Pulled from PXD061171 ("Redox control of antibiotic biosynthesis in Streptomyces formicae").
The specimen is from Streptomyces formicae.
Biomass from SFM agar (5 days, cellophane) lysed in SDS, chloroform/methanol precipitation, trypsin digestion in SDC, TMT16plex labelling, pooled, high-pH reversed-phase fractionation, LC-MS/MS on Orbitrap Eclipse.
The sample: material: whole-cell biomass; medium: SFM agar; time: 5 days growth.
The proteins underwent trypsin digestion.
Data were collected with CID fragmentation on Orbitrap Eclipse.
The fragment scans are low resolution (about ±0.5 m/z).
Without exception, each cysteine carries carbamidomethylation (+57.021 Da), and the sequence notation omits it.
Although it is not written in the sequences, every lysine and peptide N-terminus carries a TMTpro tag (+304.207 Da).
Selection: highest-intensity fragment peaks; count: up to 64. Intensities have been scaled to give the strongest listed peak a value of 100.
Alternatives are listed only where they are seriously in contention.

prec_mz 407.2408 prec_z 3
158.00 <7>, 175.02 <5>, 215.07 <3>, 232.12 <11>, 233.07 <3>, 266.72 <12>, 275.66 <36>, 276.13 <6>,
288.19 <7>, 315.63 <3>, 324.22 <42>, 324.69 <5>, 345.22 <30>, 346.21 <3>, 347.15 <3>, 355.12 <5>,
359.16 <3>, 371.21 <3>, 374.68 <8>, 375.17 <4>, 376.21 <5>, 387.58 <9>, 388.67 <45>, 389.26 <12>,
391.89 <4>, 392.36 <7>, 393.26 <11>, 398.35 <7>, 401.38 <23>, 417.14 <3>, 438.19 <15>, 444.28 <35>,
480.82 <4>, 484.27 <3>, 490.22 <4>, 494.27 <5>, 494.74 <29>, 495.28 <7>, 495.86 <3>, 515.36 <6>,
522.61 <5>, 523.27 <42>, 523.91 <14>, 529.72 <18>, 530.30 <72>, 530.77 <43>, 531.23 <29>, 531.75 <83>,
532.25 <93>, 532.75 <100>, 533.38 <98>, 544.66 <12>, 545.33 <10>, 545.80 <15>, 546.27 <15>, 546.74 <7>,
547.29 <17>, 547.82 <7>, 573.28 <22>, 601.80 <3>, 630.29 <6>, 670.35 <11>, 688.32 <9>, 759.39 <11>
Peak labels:
y1	175.02
y2	232.12
y3	345.22
y4	444.28
y5	573.28
y6	688.32
b1	376.21
b2	532.25
b2(2+)	266.72
b3(2+)	324.22
b4(2+)	388.67
b5(2+)	438.19
b6(2+)	494.74
b7(2+)	523.27
y2-17	215.07
y6-18	670.35
b2-17	515.36
b4-17	759.39
precursor-18(3+)	401.38
First choice: ARDEVLGR
Confidence: very strong
Modifications: only the fixed ones | Formula: C45[13C]7H91N15[15N]2O16 | Monoisotopic mass: 1218.7005 Da | Backbone bonds with an ion: 7 of 7 | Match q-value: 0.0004 | Source protein: non-specific serine/threonine protein kinase (KY5_1593, A0A291Q4G6) | Position in protein: 33-40 | Species: Streptomyces formicae | Observed mass: 1218.701 Da